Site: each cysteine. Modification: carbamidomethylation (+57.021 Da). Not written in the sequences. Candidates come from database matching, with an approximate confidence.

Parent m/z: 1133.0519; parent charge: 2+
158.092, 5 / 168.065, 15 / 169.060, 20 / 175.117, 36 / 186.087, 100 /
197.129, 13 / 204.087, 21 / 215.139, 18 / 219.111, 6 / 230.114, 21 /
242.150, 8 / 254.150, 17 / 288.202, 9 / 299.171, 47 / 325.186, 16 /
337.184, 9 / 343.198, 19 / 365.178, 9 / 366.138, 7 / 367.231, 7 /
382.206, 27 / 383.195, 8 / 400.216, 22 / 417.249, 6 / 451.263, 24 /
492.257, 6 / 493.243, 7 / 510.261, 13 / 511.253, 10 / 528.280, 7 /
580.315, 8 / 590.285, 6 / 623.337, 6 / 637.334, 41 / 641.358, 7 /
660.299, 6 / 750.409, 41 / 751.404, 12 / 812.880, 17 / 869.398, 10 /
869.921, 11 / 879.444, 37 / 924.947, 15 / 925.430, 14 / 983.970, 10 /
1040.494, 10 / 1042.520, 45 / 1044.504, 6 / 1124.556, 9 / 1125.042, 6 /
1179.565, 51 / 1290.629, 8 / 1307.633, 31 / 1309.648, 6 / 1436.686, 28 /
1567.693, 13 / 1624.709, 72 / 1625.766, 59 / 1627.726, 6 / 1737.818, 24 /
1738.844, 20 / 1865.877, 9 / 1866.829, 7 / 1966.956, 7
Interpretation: GQLTQLGMEQHYELGEYIR
Assignment confidence: 0.99
Modified residues: none | Formula: C99H153N27O32S | Calculated mass: 2264.0896 Da | Precursor error: -0.1 ppm | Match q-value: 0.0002 | From protein: Prostatic acid phosphatase (ACP3, P15309) | Position in protein: 68-86 | Organism: Homo sapiens | Observed mass: 2264.089 Da | Cleavage: one end was not made by the enzyme | Residues the ladder does not order: G1-Q2
Ion assignments:
158.092  a2
169.060  b2-NH3
175.117  y1
186.087  b2
197.129  internal LT-H2O
215.139  internal LT
230.114  internal TQ
242.150  internal QL
288.202  y2
299.171  b3
325.186  internal QLT-H2O
343.198  internal QLT
382.206  b4-H2O
383.195  b4-NH3
400.216  b4
451.263  y3
510.261  b5-H2O
511.253  b5-NH3
528.280  b5
580.315  y4
590.285  y9++
637.334  y5
641.358  b6
750.409  y6
812.880  y13++
879.444  y7
924.947  y15-NH3++
983.970  y16++
1040.494  y17++
1042.520  y8
1124.556  prec-NH3++
1179.565  y9
1290.629  y10-NH3
1307.633  y10
1436.686  y11
1567.693  y12
1737.818  y14
1865.877  y15
1966.956  y16

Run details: Sample species: Homo sapiens. Conditions of this sample: material: seminal plasma; clinical group: healthy normozoospermic fertile. Proteins were cut into peptides with trypsin. Spectra from Q Exactive HF.